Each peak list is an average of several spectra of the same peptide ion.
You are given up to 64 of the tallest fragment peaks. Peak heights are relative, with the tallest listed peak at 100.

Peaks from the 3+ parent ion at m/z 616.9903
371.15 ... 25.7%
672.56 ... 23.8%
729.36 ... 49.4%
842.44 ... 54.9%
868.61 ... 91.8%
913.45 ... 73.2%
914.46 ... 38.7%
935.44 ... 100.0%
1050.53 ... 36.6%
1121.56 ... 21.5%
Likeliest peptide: LGAEIDEAHALLAQNQR
Est. probability: 90%
Formula: C78H129N25O27
Calculated monoisotopic mass: 1847.9490 Da
Intensity explained: 76%
Order not shown by the fragments: G2-E4, I5-E7, L12-R17
Annotation:
729.36: y6
842.44: y7 +L
913.45: y8 +A
1050.53: y9 +H
1121.56: y10 +A
868.61: y16^2
371.15: b4
914.46: y8 13C

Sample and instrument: Organism: Zea mays. Fragmentation by HCD. Expect fragment mass errors of up to 0.5 m/z.